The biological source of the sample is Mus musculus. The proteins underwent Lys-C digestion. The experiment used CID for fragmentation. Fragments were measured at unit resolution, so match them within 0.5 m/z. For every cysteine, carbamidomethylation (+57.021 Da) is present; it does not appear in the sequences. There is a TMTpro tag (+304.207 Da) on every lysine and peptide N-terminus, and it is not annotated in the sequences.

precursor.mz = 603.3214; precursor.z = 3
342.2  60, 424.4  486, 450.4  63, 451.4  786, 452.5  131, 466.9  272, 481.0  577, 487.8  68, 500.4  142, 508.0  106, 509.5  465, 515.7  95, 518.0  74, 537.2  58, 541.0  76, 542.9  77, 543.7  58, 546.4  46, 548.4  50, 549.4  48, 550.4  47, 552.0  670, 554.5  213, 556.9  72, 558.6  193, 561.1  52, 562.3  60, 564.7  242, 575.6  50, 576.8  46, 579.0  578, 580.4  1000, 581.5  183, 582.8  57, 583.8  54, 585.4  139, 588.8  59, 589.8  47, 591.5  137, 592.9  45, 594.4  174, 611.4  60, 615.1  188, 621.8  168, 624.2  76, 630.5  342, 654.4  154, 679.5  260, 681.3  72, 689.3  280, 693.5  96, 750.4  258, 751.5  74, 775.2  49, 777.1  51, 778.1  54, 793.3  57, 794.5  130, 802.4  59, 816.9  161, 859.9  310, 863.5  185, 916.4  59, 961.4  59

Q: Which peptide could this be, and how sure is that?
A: DGFGLS[+79.9663]PGIEK, confident

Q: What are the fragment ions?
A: 451.4 is y1 | 580.4 is y2 | 693.5 is y3 | 750.4 is y4 | 424.4 is y5^2+ | 508.0 is y6^2+ | 564.7 is y7^2+ | 592.9 is y8^2+ | 624.2 is b3 | 681.3 is b4 | 794.5 is b5 | 961.4 is b6 | 558.6 is b8^2+ | 615.1 is b9^2+ | 679.5 is b10^2+ | 863.5 is b6-98 | 509.5 is b8-98^2+ | 630.5 is b10-98^2+ | 481.0 is b7-98^2+ or b6^2+ | 452.5 is y1 13C | 581.5 is y2 13C | 751.5 is y4 13C

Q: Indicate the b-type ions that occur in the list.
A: b3, b4, b5, b6, b8, b9 and b10.

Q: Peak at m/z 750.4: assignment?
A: Peak m/z 750.4 -> y4: the last 4 residues (GIEK), charge 1+.

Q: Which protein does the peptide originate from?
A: A-kinase anchor protein 9 (Akap9, Q70FJ1), residues 3689 to 3699.